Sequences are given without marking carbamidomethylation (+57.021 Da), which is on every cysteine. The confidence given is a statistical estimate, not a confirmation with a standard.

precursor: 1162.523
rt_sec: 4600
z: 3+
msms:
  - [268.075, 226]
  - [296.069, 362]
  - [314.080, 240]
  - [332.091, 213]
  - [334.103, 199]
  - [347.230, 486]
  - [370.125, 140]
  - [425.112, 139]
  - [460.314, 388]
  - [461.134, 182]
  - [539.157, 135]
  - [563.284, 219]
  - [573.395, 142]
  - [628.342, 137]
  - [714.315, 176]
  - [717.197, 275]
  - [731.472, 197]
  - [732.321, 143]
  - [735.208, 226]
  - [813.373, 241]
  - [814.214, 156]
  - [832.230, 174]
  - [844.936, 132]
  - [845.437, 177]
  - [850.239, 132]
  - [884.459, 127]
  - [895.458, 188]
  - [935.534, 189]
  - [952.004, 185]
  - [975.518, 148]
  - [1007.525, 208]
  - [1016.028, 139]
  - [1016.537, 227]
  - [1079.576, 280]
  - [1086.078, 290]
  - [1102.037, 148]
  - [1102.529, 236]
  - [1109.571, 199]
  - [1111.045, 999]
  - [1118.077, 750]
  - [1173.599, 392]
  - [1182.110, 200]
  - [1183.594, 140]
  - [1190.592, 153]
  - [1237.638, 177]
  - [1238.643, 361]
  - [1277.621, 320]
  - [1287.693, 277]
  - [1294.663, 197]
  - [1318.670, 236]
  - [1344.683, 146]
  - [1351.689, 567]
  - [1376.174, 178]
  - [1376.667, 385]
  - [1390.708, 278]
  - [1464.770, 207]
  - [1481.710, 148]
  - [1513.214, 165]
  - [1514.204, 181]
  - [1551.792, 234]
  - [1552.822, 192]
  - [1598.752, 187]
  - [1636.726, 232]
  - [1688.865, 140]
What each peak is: 347.230 y3 | 460.314 y4 | 573.395 y5 | 731.472 y7 | 935.534 y9 | 1079.576 y11 | 1237.638 y13 | 1294.663 y14 | 1351.689 y15 | 1464.770 y16 | 1551.792 y17 | 1688.865 y18 | 844.936 y18^2 | 895.458 y19^2 | 952.004 y20^2 | 1016.028 y21^2 | 1118.077 y23^2 | 1182.110 y24^2 | 1238.643 y25^2 | 1318.670 y26^2 | 1376.174 y27^2 | 1513.214 y29^2 | 332.091 b2 | 461.134 b3 | 735.208 b5 | 850.239 b6 | 1287.693 y15-CH4SO | 1007.525 y21-NH3^2 | 1086.078 y23-CH4SO^2 | 1109.571 y23-NH3^2 | 1173.599 y24-NH3^2 | 314.080 b2-H2O | 717.197 b5-H2O | 832.230 b6-H2O | 845.437 y18^2 M+1 | 1016.537 y21^2 M+1 | 1376.667 y27^2 M+1
Match: [Acetyl]-ECENCDCLQGFQLTHSLGGGTGSGM[Oxidation]GTLLISK
Confidence: 0.85
Other possibilities: none of these (0.15)
PTMs: acetylation on the N-terminus and oxidation on M25 | Theoretical neutral mass: 3484.5367 Da | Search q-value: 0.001 | Measured neutral mass: 3484.547 Da | Residues whose order the peaks leave open: E1-C2, N4-C5, G10-F11, G20-T21, G22-S23, G24-M25, G26-T27, I30-K32

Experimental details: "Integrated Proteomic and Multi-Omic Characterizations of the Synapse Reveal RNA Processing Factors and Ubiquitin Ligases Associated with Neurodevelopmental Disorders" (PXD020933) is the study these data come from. Species listed for the study: Homo sapiens and Mus musculus. Experimental condition: strain: hiPSC-derived induced neurons; material: induced neurons; time: 3 weeks; extract: postsynaptic density fraction. Proteolysis was carried out with trypsin. Fragment spectra were generated by HCD and measured on Q Exactive.